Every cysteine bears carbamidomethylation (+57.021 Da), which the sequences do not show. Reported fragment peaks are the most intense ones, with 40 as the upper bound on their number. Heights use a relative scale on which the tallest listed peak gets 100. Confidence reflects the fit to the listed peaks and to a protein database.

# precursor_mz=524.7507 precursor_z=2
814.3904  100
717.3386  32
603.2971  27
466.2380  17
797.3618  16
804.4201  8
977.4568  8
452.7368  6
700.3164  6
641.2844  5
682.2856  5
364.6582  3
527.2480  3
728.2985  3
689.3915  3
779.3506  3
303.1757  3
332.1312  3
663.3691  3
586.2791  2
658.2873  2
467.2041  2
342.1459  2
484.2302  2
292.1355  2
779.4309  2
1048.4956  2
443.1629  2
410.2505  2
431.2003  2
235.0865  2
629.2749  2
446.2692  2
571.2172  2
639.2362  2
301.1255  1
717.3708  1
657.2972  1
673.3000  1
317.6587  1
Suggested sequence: AYPNHYQR 0.99
Modified residues: none | Molecular formula: C47H65N15O13 | Matched intensity: 75% | Cleavages seen: 6 of 7 | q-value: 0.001 | Protein: Zona pellucida sperm-binding protein 2 (ZP2, Q9BH10) | Residues: 580-587 | Taxon: Bos taurus | Observed mass: 1047.487 Da | Termini: one end was not made by the enzyme | Order not shown by the fragments: Q7-R8
Marked peaks:
ion	m/z
y6	814.3904
y5	717.3386
y4	603.2971
y3	466.2380
y6-NH3	797.3618
y7	977.4568
y5-NH3	700.3164
b6-H2O 2+	364.6582
y2	303.1757
b5 2+	292.1355
prec	1048.4956
internal HY	301.1255

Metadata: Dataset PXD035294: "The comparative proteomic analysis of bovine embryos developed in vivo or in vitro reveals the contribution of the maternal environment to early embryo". The sample was obtained from Bos taurus. Experimental condition: material: pool of 4 embryos; time: 8-12 cell stage. Enzymatic digestion was performed using trypsin. Which instrument? timsTOF.